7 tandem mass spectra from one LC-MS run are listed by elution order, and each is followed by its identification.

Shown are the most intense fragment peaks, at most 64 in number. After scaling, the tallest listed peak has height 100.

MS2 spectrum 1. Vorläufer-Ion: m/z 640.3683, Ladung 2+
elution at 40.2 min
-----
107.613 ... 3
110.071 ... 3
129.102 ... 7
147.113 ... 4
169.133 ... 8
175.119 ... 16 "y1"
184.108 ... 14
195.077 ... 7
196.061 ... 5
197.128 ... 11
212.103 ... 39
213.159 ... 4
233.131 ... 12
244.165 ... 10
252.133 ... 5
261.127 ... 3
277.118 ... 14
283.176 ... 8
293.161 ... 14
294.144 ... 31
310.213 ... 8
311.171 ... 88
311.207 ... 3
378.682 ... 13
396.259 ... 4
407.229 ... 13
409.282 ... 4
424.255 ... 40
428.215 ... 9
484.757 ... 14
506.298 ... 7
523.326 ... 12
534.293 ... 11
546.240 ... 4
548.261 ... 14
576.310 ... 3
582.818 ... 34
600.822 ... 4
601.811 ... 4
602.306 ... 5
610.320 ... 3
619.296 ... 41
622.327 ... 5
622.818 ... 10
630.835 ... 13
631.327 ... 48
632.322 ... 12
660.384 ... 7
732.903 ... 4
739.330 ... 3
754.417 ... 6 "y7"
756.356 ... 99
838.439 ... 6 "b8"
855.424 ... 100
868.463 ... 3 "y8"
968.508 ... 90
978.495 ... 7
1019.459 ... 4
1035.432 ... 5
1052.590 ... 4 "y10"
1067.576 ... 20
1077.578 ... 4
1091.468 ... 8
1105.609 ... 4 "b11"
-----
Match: ARALNPTNPVAR
Match probability: 0.90
Mass error: +5.0 ppm; Intensity explained: 4%; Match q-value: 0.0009; Residues the ladder does not order: A1-R2, A3-L4, P6-N8, P9-A11
Apparently also in the isolation window: NPVIVHANC[Carbamidomethyl]VR/2 at m/z 639.84, with 212.10 is b2 | 311.17 is b3 | 424.26 is b4 | 523.33 is b5 | 548.26 is y4 | 619.30 is y5 | 660.38 is b6 | 756.36 is y6 | 855.42 is y7 | 968.51 is y8 | 1067.58 is y9

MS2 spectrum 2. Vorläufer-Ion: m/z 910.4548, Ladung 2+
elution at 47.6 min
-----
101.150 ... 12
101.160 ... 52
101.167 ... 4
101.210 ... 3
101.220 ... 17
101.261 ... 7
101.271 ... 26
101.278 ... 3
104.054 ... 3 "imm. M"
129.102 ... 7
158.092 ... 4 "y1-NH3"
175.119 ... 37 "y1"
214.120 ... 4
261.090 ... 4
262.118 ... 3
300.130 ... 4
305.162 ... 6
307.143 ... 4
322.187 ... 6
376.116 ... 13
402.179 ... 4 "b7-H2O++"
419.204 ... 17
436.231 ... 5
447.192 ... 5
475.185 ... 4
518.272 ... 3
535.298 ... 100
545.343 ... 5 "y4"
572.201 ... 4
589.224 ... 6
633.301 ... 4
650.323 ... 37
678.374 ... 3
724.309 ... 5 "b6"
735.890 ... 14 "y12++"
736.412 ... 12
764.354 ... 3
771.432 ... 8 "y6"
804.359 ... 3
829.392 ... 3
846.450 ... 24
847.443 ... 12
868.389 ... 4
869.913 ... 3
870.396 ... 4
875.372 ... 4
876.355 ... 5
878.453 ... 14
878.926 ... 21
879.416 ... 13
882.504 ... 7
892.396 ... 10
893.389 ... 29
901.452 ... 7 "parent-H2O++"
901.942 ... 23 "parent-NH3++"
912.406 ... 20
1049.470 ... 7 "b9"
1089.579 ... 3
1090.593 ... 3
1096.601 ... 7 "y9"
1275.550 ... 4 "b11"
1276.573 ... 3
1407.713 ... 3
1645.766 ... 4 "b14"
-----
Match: AYDMSRPVEPEKLER
Match probability: 0.90
Mass error: +0.9 ppm; Intensity explained: 19%; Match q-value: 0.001; Residues the ladder does not order: A1-D3, M4-R6, P7-E9, P10-E11, K12-E14

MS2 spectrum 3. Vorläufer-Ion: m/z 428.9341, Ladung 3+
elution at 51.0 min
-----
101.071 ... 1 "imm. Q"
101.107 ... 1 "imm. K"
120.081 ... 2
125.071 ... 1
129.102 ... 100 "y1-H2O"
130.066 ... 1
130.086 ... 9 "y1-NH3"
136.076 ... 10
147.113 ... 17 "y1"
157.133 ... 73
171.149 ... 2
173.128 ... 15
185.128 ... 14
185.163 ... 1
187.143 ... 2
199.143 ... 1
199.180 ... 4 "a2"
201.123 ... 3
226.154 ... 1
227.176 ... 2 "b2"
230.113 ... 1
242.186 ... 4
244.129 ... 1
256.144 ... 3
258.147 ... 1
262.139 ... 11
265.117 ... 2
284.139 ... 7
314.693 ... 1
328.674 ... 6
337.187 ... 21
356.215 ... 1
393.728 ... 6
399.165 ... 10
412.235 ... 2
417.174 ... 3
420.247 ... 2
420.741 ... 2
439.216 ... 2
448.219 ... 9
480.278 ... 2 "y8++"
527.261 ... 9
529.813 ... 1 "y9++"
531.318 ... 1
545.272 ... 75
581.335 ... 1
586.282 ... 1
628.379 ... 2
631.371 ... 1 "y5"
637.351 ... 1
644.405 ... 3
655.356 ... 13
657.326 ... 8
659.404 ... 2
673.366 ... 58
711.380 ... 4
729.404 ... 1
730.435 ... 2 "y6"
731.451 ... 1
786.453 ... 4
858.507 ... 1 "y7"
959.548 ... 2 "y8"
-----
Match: ILVTQVQDLKK
Match probability: 0.90
Mass error: -0.6 ppm; Intensity explained: 26%; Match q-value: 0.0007; Residues the ladder does not order: Q7-K10
Apparently also in the isolation window: AGTPVVWK/2 at m/z 429.25, with 230.11 is b3 | 628.38 is y5 | 711.38 is b7 | 786.45 is y7

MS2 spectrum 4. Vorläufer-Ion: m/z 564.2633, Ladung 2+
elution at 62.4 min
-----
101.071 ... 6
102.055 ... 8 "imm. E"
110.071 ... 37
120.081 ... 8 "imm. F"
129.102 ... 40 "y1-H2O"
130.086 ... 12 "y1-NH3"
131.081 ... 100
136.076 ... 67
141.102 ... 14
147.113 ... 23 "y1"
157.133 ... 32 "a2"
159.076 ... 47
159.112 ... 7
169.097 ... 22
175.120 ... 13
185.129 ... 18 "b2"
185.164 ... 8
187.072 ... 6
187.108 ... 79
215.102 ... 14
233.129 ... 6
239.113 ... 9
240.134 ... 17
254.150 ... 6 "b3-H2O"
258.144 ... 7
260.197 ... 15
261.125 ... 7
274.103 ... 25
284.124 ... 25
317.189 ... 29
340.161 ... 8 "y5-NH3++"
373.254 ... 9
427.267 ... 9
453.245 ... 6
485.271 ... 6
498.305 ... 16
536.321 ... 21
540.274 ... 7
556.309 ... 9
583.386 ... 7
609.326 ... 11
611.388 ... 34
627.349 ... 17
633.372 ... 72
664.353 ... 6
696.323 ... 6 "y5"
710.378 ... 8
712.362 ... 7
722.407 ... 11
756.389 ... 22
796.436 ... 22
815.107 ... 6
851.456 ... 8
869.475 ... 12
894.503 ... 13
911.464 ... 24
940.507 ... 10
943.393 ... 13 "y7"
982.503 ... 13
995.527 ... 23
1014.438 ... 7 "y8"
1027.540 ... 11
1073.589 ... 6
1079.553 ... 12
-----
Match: LASC[Carbamidomethyl]WFESK
Match probability: 0.90
Mass error: +0.3 ppm; Intensity explained: 16%; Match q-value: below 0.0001; Residues the ladder does not order: S3-C4, W5-S8
Apparently also in the isolation window: ALKGQIPADYPYVVR/3 at m/z 563.98, with 175.12 is y1 | 373.25 is y3 | 498.31 is b5 | 536.32 is y4 | 611.39 is b6 | 633.37 is y5 | 796.44 is y6 | 894.50 is b9 | 911.46 is y7 | 982.50 is y8 | 1079.55 is y9

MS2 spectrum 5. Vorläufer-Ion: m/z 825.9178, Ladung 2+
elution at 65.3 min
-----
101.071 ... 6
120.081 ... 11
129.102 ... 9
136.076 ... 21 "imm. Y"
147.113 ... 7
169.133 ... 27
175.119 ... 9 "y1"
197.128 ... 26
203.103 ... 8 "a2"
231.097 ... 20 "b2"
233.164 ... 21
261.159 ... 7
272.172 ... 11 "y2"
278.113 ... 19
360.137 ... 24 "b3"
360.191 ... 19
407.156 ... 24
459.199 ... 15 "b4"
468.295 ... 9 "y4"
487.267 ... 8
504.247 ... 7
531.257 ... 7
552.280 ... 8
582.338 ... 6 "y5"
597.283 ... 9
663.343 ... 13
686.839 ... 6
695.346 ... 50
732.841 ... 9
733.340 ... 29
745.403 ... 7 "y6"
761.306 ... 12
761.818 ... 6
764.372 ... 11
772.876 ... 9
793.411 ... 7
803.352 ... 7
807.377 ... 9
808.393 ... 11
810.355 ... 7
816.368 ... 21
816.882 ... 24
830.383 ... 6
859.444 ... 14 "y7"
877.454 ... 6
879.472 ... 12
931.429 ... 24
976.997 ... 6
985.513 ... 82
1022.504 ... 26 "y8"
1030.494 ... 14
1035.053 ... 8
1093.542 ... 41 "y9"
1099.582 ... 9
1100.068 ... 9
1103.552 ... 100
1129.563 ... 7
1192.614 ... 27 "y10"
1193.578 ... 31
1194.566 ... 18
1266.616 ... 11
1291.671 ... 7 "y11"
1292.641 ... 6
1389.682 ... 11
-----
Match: TEEVVAYNYNPVPR
Match probability: 0.90
Mass error: +9.8 ppm; Intensity explained: 23%; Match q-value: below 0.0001; Residues the ladder does not order: T1-E2, P11-V12
Apparently also in the isolation window: LGNTYPEITQMQTR/2 at m/z 826.41, with 764.37 is y6 | 877.45 is y7 | 1103.55 is y9 | 1266.62 is y10

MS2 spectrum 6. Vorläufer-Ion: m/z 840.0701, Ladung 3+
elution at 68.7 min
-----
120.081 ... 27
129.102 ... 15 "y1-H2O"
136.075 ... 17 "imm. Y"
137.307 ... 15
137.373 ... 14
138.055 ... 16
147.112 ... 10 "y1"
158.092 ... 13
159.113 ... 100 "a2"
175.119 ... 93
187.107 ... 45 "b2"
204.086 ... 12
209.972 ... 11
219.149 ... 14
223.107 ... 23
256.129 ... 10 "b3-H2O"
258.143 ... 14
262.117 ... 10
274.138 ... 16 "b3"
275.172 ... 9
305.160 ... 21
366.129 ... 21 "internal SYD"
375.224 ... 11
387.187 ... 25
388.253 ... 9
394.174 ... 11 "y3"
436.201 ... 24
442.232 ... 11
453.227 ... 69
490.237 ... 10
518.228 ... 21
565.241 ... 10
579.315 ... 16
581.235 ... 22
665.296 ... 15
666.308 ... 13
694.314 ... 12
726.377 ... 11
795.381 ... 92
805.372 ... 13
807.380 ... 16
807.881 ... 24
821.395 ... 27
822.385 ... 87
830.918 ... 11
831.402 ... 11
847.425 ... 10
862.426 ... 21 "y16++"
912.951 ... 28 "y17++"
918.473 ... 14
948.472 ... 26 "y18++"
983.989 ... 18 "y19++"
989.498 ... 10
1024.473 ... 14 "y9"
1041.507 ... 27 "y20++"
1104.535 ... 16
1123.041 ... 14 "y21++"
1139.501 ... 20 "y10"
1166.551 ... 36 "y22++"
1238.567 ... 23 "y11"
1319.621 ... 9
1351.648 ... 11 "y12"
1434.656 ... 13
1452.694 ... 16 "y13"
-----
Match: SVSYDAATGTLTIVDSNDKSVSC[Carbamidomethyl]K
Match probability: 0.99
Mass error: -0.8 ppm; Intensity explained: 35%; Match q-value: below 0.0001; Residues the ladder does not order: S1-V2, G9-L11, S16-V21, S22-C23
Apparently also in the isolation window: VFDSQDAAC[Carbamidomethyl]EGILAGK/2 at m/z 840.90, with 275.17 is y3 | 388.25 is y4 | 918.47 is y9 | 1104.54 is y11 | 1319.62 is y13 | 1434.66 is y14

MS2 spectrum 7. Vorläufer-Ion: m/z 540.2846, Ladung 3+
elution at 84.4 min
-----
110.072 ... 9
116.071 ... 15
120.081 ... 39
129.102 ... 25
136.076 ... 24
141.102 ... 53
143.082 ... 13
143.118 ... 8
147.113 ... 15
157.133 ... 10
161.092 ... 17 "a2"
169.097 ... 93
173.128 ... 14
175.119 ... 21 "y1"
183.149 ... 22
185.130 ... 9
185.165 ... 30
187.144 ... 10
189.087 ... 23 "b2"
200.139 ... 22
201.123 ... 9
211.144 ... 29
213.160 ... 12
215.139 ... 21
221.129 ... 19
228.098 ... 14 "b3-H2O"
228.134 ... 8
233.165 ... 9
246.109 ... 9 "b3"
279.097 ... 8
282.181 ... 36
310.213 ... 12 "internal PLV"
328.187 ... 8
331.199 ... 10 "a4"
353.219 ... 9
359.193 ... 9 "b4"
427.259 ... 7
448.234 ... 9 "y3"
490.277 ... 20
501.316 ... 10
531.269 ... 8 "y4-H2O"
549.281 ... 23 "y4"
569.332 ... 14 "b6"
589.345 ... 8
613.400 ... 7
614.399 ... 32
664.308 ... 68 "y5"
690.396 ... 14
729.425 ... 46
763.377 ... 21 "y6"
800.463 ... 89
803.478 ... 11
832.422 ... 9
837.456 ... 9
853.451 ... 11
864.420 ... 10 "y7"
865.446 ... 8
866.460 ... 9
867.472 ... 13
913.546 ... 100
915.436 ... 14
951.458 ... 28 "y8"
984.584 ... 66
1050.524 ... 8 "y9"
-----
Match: STGLPLVSTVDTIC[Carbamidomethyl]R
Match probability: 0.99
Mass error: -4.7 ppm; Intensity explained: 22%; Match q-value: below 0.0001; Residues the ladder does not order: S1-T2, P5-L6, I13-C14

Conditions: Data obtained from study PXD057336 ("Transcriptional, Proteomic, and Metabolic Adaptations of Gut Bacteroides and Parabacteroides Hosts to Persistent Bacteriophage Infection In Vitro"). Digestion enzyme: trypsin. Acquisition: HCD on Orbitrap Exploris 480.